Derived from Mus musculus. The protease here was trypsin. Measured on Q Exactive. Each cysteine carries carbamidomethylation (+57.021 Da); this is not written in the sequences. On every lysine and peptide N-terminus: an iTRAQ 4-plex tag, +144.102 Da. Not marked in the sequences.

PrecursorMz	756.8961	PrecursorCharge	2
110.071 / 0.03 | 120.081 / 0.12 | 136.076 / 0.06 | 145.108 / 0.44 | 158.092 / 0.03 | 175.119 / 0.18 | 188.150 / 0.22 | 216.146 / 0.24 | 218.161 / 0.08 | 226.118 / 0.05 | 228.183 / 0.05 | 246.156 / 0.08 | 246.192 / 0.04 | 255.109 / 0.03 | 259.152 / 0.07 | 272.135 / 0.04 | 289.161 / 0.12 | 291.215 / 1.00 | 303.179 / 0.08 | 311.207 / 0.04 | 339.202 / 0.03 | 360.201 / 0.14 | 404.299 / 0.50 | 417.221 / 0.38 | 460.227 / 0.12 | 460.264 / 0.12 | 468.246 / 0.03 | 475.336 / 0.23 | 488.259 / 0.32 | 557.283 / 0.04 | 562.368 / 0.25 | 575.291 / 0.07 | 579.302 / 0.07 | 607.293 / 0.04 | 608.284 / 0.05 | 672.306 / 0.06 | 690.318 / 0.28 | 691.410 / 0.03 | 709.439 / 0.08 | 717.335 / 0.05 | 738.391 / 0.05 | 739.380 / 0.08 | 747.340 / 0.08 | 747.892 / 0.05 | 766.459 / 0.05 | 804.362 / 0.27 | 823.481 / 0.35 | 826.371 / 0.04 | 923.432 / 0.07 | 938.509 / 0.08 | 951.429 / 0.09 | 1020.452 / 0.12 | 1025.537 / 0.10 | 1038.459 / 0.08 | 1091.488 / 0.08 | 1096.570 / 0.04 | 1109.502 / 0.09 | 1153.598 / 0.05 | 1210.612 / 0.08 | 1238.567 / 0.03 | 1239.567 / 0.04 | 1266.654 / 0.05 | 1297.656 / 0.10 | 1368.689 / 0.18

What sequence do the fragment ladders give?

Precursor m/z 756.8961, charge 2+, neutral mass 1511.778 Da.

We read the y series from the C-terminus, starting from water plus a proton (19.018):
y1 291.215: +272.197 = K(+144.10)
y2 404.299: +113.084 = L/I
y3 475.336: +71.037 = A
y4 562.368: +87.032 = S
y5 709.439: +147.071 = F
y6 766.459: +57.020 = G
y7 823.481: +57.022 = G
y8 938.509: +115.028 = D
y9 1025.537: +87.028 = S
y10 1096.570: +71.033 = A
y11 1153.598: +57.028 = G
y12 1210.612: +57.014 = G
y13 1297.656: +87.044 = S
Mass difference, last y ion to MH+: 215.13 = A with the terminal +144.10

The b series goes from the N-terminus, and its starting value is a proton (1.007):
b1 216.146: +215.139 = A with the terminal +144.10
b2 303.179: +87.033 = S
b3 360.201: +57.022 = G
b4 417.221: +57.020 = G
b5 488.259: +71.038 = A
b6 575.291: +87.032 = S
b7 690.318: +115.027 = D
b8 747.340: +57.022 = G
b9 804.362: +57.022 = G
b10 951.429: +147.067 = F
b11 1038.459: +87.030 = S
b12 1109.502: +71.043 = A
Spacing between the final b ion and MH+ minus water: 385.27 = a gap that could be K(+144.10) + L/I

ASGGASDGGFSAIK, calculated mass 1511.782 Da, is the peptide that was matched. These steps cannot tell L from I.

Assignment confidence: high
Ion assignments: 291.22 y1+; 404.30 y2+; 475.34 y3+; 562.37 y4+; 709.44 y5+; 766.46 y6+; 823.48 y7+; 938.51 y8+; 1025.54 y9+; 1096.57 y10+; 1153.60 y11+; 1210.61 y12+; 1297.66 y13+; 216.15 b1+; 303.18 b2+; 360.20 b3+; 417.22 b4+; 488.26 b5+; 575.29 b6+; 690.32 b7+; 747.34 b8+; 804.36 b9+; 951.43 b10+; 1038.46 b11+; 1109.50 b12+; 557.28 b6-H2O+; 672.31 b7-H2O+; 1020.45 b11-H2O+; 1091.49 b12-H2O+; 188.15 a1+; 460.26 a5+; 923.43 a10+; 747.89 prec-H2O++; 120.08 immonium F; 145.11 whole tag